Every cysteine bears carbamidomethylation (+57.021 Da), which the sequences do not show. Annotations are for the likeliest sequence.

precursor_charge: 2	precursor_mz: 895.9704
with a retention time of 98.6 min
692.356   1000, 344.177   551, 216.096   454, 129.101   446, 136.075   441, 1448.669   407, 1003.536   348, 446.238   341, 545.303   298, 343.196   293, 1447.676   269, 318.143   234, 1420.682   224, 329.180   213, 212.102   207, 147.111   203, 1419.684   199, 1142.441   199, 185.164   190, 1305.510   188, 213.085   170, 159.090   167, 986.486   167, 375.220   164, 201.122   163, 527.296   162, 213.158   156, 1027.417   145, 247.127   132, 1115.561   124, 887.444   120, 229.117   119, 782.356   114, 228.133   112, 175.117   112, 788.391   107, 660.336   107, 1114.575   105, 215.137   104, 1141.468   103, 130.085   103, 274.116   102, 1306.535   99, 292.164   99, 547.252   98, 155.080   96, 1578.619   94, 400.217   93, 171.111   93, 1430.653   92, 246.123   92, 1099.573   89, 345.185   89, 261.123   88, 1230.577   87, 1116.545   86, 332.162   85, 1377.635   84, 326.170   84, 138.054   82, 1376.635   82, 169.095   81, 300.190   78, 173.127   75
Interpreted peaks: 247.127 [y2+] | 375.220 [y3+] | 692.356 [y6+] | 1003.536 [y9+] | 216.096 [b2+] | 329.180 [b3+] | 400.217 [b4+] | 547.252 [b5+] | 660.336 [b6+] | 788.391 [b7+] | 986.486 [b9+] | 1099.573 [b10+] | 229.117 [y2-H2O+] | 1114.575 [y10-NH3+] | 887.444 [parent-NH3++] | 318.143 [internal PGY] | 332.162 [internal LAM(ox)] | 446.238 [internal PGYK] | 545.303 [internal PGYKV] | 136.075 [imm. Y]
Call: TNLAM(ox)LQPTIPGYKVE
Conf.: almost certain, 99%
Runners-up: none
PTMs: oxidation on M5
Molecular formula: C80H131N19O25S
Calculated mass: 1789.9284 Da
Matched intensity: 41%
Backbone bonds with an ion: 10 of 15
Neutral mass: 1789.926 Da
Cleavage: one end was not made by the enzyme
Residues the ladder does not order: T1-N2, P8-T9, P11-Y13, V15-E16

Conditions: Experimental condition: organism: Homo sapiens; material: dental calculus (archaeological). Digestion: trypsin. Fragmentation was carried out by HCD, with Q Exactive Plus as the instrument.